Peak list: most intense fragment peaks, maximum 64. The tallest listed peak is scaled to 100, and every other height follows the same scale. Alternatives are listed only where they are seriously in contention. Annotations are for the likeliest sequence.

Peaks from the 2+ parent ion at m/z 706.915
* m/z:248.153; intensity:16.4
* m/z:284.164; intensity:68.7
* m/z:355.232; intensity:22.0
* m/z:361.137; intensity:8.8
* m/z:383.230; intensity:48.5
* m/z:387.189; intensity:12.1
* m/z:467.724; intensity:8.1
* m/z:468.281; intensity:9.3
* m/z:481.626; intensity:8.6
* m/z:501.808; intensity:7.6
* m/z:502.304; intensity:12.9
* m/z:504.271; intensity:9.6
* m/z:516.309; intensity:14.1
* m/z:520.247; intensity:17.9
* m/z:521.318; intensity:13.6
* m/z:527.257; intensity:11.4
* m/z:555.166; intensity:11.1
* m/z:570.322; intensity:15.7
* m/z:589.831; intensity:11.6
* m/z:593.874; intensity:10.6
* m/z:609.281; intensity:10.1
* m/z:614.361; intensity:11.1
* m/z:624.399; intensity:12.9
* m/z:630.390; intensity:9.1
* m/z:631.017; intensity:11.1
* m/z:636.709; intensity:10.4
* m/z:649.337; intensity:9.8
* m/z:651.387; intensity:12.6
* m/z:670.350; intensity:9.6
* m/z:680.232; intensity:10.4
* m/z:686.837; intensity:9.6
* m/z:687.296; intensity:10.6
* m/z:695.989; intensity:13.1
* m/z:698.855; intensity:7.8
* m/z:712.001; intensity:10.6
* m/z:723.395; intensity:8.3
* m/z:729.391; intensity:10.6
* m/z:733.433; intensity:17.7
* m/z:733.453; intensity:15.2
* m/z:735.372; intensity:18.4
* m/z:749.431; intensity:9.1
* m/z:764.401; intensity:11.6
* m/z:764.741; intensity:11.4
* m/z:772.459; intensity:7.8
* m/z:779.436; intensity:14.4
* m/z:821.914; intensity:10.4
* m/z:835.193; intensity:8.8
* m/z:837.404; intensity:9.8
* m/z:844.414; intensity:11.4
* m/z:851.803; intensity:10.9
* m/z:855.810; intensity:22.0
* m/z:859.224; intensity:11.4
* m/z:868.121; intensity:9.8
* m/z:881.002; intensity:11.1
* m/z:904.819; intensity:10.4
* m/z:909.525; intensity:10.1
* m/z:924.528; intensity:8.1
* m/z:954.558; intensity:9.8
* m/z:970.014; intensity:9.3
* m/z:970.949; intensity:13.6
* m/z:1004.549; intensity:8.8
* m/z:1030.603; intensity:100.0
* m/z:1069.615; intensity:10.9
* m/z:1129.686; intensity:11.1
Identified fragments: 284.164: b3 | 355.232: a4 | 383.230: b4 | 502.304: int(LFQL) | 733.433: y6 | 1030.603: y9 | 1129.686: y10
Candidates, best first:
* SPVVPSLFQLLGR (prob. 0.90)
Mods: none
Elemental formula: C66H109N17O17
Share of listed intensity explained: 31%
Bond coverage: 3 of 12
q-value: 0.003
Protein match: Very-long-chain (3R)-3-hydroxyacyl-CoA dehydratase 3 (HACD3, A7YY55)
Taxon: Bos taurus
Observed mass: 1411.815 Da
Residues whose order the peaks leave open: S1-V3, P5-L7, F8-R13

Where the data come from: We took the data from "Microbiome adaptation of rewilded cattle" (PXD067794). The material is from Bos taurus. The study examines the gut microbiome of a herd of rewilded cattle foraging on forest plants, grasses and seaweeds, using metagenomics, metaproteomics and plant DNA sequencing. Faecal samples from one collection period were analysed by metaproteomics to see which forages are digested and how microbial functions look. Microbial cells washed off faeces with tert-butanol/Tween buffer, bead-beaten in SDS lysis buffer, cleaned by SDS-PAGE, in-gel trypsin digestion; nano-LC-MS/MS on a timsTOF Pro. Conditions of this sample: material: feces; setting: rewilded free-ranging herd, forest and coastal foraging; extract: microbial cell protein, in-gel tryptic digest. The digestion used trypsin. Tandem mass spectra were obtained on timsTOF Pro.